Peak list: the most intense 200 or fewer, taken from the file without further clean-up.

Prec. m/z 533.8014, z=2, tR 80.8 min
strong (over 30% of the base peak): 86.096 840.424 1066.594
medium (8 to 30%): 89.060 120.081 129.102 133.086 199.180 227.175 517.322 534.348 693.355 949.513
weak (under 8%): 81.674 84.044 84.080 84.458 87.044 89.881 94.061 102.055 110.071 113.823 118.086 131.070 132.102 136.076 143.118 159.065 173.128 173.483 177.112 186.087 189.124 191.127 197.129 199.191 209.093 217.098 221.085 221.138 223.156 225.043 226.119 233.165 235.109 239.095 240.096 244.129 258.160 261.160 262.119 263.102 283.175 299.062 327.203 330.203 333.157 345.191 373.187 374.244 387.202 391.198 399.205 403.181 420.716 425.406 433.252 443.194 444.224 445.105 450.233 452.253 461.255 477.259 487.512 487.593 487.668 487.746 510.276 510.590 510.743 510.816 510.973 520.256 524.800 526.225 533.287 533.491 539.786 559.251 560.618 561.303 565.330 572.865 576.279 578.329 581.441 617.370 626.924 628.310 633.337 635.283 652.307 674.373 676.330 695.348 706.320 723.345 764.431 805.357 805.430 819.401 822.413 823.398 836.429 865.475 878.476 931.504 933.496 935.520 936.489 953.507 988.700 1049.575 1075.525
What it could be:
#1 LLFDKFNAV: high, 99%
PTMs: none
Molecular formula: C52H79N11O13
Share of listed intensity explained: 68%
Bonds covered: 8 of 8
Source protein: Exocyst complex component 4 (EXOC4, Q96A65)
Location: 344-352
Species: Homo sapiens
Observed mass: 1065.588 Da
Residues the ladder does not order: none
Ions assigned:
| m/z | ion |
|---|---|
| 118.086 | y(1) |
| 189.124 | y(2) |
| 450.233 | y(4) |
| 578.329 | y(5) |
| 693.355 | y(6) |
| 840.424 | y(7) |
| 420.716 | y(7)++ |
| 953.507 | y(8) |
| 477.259 | y(8)++ |
| 227.175 | b(2) |
| 374.244 | b(3) |
| 617.370 | b(5) |
| 764.431 | b(6) |
| 878.476 | b(7) |
| 949.513 | b(8) |
| 561.303 | y(5)-NH3 |
| 676.330 | y(6)-NH3 |
| 822.413 | y(7)-H2O |
| 823.398 | y(7)-NH3 |
| 936.489 | y(8)-NH3 |
| 931.504 | b(8)-H2O |
| 199.180 | a(2) |
| 524.800 | precursor-H2O++ |
| 1066.594 | precursor |
| 186.087 | int(NA) |
| 233.165 | int(LF-CO) |
| 235.109 | int(FD-CO) |
| 244.129 | int(DK) |
| 261.160 | int(LF) |
| 262.119 | int(FN) |
| 263.102 | int(FD) |
| 333.157 | int(FNA) |
| 391.198 | int(FDK) |
| 84.080 | imm. K-NH3 |
| 86.096 | imm. L/I |
| 120.081 | imm. F |

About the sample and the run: Taxonomy: Homo sapiens. Sample conditions: run type: fraction series; strain: SK-N-MC expressing HLA-A*02:01; material: cells; health: Ewing sarcoma; treatment: untreated; extract: HLA class I peptides (bb7.2 immunoprecipitation); fraction: 9. Digestion enzyme: none used. For these measurements the instrument was Orbitrap Fusion.